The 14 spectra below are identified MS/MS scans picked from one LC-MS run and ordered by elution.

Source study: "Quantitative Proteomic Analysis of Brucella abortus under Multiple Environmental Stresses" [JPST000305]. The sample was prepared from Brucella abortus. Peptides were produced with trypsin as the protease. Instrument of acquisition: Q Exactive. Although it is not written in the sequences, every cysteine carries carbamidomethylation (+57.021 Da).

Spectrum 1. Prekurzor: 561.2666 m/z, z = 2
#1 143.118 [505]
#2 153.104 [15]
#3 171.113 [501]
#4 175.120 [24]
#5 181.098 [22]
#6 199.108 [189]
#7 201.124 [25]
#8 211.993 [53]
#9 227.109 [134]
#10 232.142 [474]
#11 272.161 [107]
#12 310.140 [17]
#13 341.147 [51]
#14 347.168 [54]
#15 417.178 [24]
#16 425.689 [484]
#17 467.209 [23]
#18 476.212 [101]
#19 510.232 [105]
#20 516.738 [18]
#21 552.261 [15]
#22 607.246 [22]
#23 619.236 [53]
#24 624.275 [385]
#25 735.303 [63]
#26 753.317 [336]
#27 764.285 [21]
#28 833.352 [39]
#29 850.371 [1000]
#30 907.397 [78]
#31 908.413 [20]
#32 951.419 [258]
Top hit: AVTPENYDGR
Est. probability: 0.99
Fragment assignments: a2 143.118, b2-18 153.104, b2 171.113, y1 175.120, int(TP-18) 181.098, int(TP) 199.108, int(VT) 201.124, y2 232.142, b3 272.161, int(PEN) 341.147, y3 347.168, y7-17(2+) 417.178, y7(2+) 425.689, y8-18(2+) 467.209, y8(2+) 476.212, y4 510.232, y9-18(2+) 516.738, parent-18(2+) 552.261, y5-17 607.246, int(PENYD) 619.236, y5 624.275, y6-18 735.303, y6 753.317, y7-17 833.352, y7 850.371, y8 951.419

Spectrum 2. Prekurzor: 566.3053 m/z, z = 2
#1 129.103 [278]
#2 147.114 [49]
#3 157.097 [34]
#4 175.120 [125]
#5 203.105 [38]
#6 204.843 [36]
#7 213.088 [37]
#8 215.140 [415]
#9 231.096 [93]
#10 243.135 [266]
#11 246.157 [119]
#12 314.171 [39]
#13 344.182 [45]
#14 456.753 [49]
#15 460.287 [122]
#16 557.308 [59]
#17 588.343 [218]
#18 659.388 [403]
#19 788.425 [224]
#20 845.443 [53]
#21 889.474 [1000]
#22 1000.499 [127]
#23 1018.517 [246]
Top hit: IETEAQTLAR
Est. probability: 0.99
Fragment assignments: y1 175.120, int(ET-28) 203.105, int(ET-18) 213.088, a2 215.140, int(ET) 231.096, b2 243.135, y2 246.157, b3 344.182, y4 460.287, parent-18(2+) 557.308, y5 588.343, y6 659.388, y7 788.425, y8 889.474, y9-18 1000.499, y9 1018.517

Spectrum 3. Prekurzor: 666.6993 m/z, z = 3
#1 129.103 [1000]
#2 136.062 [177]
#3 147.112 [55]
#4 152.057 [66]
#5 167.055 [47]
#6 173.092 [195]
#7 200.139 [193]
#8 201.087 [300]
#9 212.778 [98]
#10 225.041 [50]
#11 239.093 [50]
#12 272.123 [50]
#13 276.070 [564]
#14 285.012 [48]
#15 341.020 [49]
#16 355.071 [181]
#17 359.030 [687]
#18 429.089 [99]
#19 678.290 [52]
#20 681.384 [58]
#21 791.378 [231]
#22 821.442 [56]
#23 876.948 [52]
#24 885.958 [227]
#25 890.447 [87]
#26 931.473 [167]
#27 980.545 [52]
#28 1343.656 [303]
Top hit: VKEVAKPNELVLDDETAK
Est. probability: 0.90
Fragment assignments: y1-18 129.103, y1 147.112, y2-18 200.139, y6 678.290, y7 791.378, y15(2+) 821.442, y16-18(2+) 876.948, y16(2+) 885.958, y8 890.447, y12 1343.656

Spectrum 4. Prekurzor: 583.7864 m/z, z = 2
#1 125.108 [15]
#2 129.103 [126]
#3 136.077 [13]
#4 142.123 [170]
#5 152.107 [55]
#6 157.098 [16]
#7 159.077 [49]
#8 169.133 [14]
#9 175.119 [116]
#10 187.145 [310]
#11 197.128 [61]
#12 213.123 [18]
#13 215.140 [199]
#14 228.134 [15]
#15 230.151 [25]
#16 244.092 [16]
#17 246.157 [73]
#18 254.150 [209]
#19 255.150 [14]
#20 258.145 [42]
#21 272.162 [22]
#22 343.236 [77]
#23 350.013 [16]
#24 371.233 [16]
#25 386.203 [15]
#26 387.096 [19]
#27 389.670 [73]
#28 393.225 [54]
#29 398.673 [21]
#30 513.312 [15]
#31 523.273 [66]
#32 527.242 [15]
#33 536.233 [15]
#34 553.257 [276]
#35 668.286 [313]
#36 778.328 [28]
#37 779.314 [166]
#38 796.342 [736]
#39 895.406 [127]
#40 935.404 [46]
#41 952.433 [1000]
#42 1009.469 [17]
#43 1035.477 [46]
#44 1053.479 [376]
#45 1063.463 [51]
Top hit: ITGVQDCFAR
Est. probability: 0.99
Fragment assignments: int(GV-28) 129.103, int(GV) 157.098, int(TG) 159.077, y1 175.119, a2 187.145, b2-18 197.128, b2 215.140, int(VQ) 228.134, int(QD) 244.092, y2 246.157, b3-18 254.150, int(TGV) 258.145, b3 272.162, a4 343.236, b4 371.233, int(TGVQ) 386.203, y6-18(2+) 389.670, y3 393.225, y6(2+) 398.673, y9(2+) 527.242, y4-17 536.233, y4 553.257, y5 668.286, y6-18 778.328, y6-17 779.314, y6 796.342, y7 895.406, y8-17 935.404, y8 952.433, y9-18 1035.477, y9 1053.479

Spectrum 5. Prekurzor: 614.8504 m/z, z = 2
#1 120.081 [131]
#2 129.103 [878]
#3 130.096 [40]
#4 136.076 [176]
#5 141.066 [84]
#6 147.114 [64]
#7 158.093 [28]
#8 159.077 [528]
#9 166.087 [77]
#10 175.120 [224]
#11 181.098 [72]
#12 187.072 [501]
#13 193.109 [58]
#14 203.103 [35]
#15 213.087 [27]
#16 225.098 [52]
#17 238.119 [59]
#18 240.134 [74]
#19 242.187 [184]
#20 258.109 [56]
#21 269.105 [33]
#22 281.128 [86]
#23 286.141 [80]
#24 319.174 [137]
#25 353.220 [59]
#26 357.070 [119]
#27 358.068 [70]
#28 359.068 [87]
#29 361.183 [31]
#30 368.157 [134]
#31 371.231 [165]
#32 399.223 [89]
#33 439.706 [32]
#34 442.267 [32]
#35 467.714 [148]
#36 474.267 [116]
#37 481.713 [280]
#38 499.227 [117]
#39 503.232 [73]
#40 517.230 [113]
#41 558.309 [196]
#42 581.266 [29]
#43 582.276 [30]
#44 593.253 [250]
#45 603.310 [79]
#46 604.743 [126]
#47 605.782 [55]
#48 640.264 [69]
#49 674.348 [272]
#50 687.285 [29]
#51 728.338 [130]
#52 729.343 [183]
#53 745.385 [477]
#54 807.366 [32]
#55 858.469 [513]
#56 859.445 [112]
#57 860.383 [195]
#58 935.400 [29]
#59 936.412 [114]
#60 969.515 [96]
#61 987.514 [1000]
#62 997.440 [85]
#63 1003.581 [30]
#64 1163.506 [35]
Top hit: LKELAAELGER
Est. probability: 0.99
Fragment assignments: y1-17 158.093, y1 175.120, b2 242.187, b3-18 353.220, y3 361.183, b3 371.231, int(KELA) 442.267, y4 474.267, y10(2+) 558.309, y5 603.310, y6 674.348, y7 745.385, y8 858.469, y9 987.514
Likely also present: TEHMFFDGSR (2+), giving y3 319.174, b3 368.157, y5 581.266, y6 728.338

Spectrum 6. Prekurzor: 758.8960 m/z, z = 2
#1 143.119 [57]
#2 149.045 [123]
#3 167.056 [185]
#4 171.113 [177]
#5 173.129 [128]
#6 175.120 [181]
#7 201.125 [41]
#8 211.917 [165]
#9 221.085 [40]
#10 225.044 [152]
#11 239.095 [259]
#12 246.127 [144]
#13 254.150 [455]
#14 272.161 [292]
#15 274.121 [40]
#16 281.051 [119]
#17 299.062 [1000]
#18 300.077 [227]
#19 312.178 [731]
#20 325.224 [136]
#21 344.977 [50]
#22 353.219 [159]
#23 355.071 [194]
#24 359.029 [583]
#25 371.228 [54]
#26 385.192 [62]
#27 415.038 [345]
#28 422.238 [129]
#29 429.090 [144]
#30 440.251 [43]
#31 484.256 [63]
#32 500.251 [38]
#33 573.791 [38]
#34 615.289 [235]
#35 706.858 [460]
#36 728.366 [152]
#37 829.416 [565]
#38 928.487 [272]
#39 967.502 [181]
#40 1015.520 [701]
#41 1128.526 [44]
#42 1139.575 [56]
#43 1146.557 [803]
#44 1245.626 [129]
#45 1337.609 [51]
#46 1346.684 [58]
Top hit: VATVMSVTLSTDHR
Est. probability: 0.99
Fragment assignments: a2 143.119, b2 171.113, int(TV-28) 173.129, y1 175.120, int(TV) 201.125, b3-18 254.150, b3 272.161, y2 312.178, b4-18 353.219, b4 371.228, b5-18 484.256, y10(2+) 573.791, y5 615.289, y6 728.366, y7 829.416, y8 928.487, y9 1015.520, y10 1146.557, y11 1245.626, y12 1346.684

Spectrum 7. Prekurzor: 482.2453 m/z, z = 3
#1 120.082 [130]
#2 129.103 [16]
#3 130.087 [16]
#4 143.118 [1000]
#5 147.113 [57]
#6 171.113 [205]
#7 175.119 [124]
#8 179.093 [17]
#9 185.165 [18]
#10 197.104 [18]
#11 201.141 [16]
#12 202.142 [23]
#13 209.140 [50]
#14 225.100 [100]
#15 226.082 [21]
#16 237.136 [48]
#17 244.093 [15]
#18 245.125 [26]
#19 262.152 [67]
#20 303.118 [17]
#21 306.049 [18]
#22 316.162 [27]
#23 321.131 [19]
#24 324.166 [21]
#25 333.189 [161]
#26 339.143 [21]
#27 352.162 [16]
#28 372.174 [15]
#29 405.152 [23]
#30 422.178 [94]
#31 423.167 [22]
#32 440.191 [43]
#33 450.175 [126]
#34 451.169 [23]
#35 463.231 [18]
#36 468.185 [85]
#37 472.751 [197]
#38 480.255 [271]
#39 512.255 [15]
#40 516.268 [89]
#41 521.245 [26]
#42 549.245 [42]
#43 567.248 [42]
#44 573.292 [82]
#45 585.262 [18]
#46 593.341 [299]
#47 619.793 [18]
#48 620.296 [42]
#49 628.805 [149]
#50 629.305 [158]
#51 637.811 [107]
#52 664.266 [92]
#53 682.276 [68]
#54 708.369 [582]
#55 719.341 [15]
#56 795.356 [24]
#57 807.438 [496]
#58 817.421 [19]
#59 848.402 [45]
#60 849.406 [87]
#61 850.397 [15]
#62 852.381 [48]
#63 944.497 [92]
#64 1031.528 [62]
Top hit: GLENSHVDIFASR
Est. probability: 0.99
Fragment assignments: F immonium 120.082, a2 143.118, b2 171.113, y1 175.119, int(SH-28) 197.104, int(HV-28) 209.140, int(SH) 225.100, int(EN-18) 226.082, int(HV) 237.136, int(EN) 244.093, y2-17 245.125, y2 262.152, y3-17 316.162, int(NSH-18) 321.131, int(SHV) 324.166, y3 333.189, int(NSH) 339.143, int(HVD) 352.162, y4-17 463.231, int(ENSH) 468.185, y8(2+) 472.751, y4 480.255, y9(2+) 516.268, y10(2+) 573.292, y5 593.341, y11-18(2+) 628.805, y11-18(2+) iso1 629.305, y11(2+) 637.811, y6 708.369, b7-18 719.341, y7 807.438, b8 852.381, y8 944.497, y9 1031.528

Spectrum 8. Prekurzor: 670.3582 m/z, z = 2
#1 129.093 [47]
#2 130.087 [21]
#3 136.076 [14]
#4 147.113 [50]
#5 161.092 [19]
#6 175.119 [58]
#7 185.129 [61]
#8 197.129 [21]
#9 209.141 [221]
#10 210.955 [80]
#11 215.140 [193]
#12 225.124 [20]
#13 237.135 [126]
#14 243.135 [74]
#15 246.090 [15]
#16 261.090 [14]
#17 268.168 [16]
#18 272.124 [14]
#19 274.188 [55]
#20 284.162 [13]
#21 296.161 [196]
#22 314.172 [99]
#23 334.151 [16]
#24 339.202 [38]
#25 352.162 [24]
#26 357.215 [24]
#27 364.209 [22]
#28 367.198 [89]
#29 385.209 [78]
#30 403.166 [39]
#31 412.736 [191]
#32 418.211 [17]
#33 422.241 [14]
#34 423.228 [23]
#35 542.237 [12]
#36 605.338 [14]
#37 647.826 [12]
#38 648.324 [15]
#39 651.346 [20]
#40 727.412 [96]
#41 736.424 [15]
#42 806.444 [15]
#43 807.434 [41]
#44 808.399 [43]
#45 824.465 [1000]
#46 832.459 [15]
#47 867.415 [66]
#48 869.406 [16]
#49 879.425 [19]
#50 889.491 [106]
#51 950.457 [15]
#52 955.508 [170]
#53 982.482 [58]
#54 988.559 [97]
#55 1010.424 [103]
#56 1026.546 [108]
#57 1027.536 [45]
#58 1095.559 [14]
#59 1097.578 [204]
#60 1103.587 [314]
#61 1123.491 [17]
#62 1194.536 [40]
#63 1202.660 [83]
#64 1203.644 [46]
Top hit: EIAAMPPQVEVR
Est. probability: 0.99
Fragment assignments: y1 175.119, int(IA) 185.129, a2 215.140, b2-18 225.124, b2 243.135, y2 274.188, b3-18 296.161, b3 314.172, a4 357.215, y6(2+) 364.209, b4-18 367.198, b4 385.209, y7(2+) 412.736, int(PPQV) 422.241, y6 727.412, y7-17 807.434, y7 824.465, y8 955.508, y9 1026.546, y10 1097.578

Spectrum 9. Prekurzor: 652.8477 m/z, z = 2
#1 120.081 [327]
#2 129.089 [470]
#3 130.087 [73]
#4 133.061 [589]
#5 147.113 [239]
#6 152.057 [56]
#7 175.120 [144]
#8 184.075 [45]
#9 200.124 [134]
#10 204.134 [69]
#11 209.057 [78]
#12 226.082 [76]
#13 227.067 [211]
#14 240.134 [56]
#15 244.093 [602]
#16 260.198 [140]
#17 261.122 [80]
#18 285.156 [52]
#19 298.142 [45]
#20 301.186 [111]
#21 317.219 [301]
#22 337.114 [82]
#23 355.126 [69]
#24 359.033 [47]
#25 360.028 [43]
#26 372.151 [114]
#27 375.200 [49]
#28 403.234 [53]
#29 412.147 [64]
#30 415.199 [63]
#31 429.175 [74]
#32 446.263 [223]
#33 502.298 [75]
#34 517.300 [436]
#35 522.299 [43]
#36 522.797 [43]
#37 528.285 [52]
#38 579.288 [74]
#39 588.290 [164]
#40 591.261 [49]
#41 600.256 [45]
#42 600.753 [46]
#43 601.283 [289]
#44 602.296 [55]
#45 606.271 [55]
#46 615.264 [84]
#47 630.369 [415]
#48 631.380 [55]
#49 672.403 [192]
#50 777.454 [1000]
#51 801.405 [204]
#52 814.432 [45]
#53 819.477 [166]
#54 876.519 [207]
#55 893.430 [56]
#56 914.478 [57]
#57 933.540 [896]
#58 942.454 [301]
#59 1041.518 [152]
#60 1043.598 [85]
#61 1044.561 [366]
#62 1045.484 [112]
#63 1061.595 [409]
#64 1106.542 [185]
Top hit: DQQGVFLAEGLK
Est. probability: 0.99
Fragment assignments: F immonium 120.081, y1-17 130.087, y1 147.113, b2-18 226.082, b2-17 227.067, b2 244.093, y2 260.198, int(QGV) 285.156, y3 317.219, b3-17 355.126, b3 372.151, b4-17 412.147, b4 429.175, y4 446.263, y5 517.300, y10-18(2+) 522.299, y10-17(2+) 522.797, y7 777.454, y8 876.519, y9 933.540, y10-18 1043.598, b10 1045.484, y10 1061.595

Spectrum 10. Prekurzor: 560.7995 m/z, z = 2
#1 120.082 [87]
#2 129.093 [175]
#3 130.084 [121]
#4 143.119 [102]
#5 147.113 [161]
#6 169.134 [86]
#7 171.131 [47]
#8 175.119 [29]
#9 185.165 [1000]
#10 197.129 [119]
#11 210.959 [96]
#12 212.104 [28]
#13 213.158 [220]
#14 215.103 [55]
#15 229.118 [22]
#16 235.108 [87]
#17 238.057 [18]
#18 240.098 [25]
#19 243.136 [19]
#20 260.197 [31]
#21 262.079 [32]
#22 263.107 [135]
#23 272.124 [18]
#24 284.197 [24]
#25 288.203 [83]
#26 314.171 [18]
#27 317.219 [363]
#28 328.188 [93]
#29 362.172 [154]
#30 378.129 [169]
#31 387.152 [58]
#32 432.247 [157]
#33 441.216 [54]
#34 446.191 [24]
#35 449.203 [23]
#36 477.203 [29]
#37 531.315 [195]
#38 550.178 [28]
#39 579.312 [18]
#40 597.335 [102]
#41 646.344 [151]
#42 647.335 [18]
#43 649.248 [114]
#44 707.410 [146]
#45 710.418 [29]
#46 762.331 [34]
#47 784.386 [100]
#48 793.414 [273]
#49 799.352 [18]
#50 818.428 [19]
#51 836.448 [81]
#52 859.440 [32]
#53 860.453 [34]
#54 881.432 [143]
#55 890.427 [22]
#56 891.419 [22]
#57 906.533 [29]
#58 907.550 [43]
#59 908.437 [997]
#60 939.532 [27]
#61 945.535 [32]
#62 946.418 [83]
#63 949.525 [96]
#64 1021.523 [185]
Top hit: VIDFDVDGIK
Est. probability: 0.99
Fragment assignments: F immonium 120.082, y1 147.113, a2 185.165, b2 213.158, int(DV) 215.103, int(ID) 229.118, y2 260.197, int(VDG) 272.124, y3 317.219, b3 328.188, int(FDV) 362.172, int(DFD) 378.129, int(DVDG) 387.152, y4 432.247, y5 531.315, y6 646.344, y7 793.414, y8-18 890.427, y8-17 891.419, y8 908.437, y9 1021.523

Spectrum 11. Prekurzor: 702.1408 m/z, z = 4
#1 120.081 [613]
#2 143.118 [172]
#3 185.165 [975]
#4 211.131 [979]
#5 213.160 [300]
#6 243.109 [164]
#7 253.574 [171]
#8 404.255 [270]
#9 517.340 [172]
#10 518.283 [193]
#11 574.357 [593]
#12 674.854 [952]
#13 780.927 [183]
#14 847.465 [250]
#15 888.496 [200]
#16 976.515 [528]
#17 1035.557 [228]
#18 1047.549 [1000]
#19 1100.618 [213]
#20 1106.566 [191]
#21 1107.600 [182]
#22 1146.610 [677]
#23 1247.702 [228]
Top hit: VLPLLLHGDAAFAGQGVVAECLGLSGLK
Est. probability: 0.90
Fragment assignments: F immonium 120.081, a2 185.165, b2 213.160, int(GQG) 243.109, y4 404.255, y5 517.340, y6 574.357, b16(2+) 780.927, y8 847.465, y9 976.515, y10 1047.549, b22-18(2+) 1107.600, y11 1146.610, b12 1247.702

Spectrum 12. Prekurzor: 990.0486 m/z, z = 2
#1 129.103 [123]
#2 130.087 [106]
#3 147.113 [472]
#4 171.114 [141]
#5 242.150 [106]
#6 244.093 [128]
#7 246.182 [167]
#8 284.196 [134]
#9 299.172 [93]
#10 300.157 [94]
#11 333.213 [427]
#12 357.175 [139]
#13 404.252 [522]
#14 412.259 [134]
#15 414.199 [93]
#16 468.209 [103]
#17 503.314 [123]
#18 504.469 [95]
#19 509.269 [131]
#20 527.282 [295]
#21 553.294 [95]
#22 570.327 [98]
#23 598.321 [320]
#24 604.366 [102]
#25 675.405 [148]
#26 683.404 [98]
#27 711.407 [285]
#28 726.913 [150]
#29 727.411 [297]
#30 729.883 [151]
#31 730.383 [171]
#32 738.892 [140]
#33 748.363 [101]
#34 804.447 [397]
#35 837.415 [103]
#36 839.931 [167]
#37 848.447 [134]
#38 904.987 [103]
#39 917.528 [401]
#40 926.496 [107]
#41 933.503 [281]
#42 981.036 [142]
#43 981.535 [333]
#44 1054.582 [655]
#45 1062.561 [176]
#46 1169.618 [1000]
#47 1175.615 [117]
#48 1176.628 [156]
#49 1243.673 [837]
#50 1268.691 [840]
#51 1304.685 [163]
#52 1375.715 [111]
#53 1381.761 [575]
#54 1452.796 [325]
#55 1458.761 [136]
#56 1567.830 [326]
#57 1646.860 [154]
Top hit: LGLQDALVDHIEATVASVK
Est. probability: 0.99
Fragment assignments: y1-18 129.103, y1-17 130.087, y1 147.113, b2 171.114, int(LQ) 242.150, int(QD) 244.093, y2 246.182, b3 284.196, int(GLQ) 299.172, int(DAL) 300.157, y3 333.213, int(LQD) 357.175, y4 404.252, b4 412.259, int(GLQD) 414.199, y5 503.314, b5-18 509.269, b5 527.282, a6 570.327, b6 598.321, y6 604.366, y7 675.405, b7 711.407, y14(2+) 726.913, b14-18(2+) 729.883, b14-17(2+) 730.383, b14(2+) 738.892, y8 804.447, y16-17(2+) 839.931, y16(2+) 848.447, y17(2+) 904.987, y9 917.528, y18(2+) 933.503, parent-18(2+) 981.036, parent-17(2+) 981.535, y10 1054.582, b10 1062.561, y11 1169.618, y12 1268.691, b12 1304.685, b13 1375.715, y13 1381.761, y14 1452.796, b14-18 1458.761, y15 1567.830, b16 1646.860

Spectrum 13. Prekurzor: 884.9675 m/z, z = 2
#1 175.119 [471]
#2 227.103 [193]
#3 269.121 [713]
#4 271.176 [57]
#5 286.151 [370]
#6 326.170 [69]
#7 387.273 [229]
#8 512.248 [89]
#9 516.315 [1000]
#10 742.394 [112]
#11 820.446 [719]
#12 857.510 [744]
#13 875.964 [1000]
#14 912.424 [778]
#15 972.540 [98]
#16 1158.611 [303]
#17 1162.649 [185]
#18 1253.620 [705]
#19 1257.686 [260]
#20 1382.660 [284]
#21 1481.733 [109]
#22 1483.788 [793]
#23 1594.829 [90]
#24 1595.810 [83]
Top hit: ERPEVWDILDEVIR
Est. probability: 0.99
Fragment assignments: y1 175.119, int(PE) 227.103, y2-17 271.176, b2 286.151, int(PEV) 326.170, y3 387.273, b4 512.248, y4 516.315, y12(2+) 742.394, y13(2+) 820.446, y7 857.510, parent-18(2+) 875.964, b7 912.424, y8 972.540, y9 1158.611, b10 1253.620, y10 1257.686, b11 1382.660, b12 1481.733, y12 1483.788, b13 1594.829

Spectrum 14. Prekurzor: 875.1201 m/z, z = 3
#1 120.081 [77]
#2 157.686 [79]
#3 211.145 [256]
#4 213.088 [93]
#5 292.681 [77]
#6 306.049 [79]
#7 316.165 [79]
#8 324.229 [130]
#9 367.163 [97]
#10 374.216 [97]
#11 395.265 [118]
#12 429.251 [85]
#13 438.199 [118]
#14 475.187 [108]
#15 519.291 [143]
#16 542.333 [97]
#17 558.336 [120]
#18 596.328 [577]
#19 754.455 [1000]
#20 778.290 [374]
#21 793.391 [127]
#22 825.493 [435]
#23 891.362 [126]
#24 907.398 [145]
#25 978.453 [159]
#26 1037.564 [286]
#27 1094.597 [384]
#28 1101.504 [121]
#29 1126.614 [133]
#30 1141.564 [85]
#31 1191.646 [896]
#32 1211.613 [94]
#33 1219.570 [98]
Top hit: AFPLLPDFDTSDLPGPDAPVALAQR
Est. probability: 0.90
Fragment assignments: F immonium 120.081, int(PL) 211.145, int(PD) 213.088, b3 316.165, int(PLL) 324.229, int(PGPD) 367.163, y3 374.216, b4 429.251, int(PGPDA) 438.199, y10(2+) 519.291, b5 542.333, y5 558.336, y12(2+) 596.328, y7 754.455, y8 825.493, y10 1037.564, y11 1094.597, y12 1191.646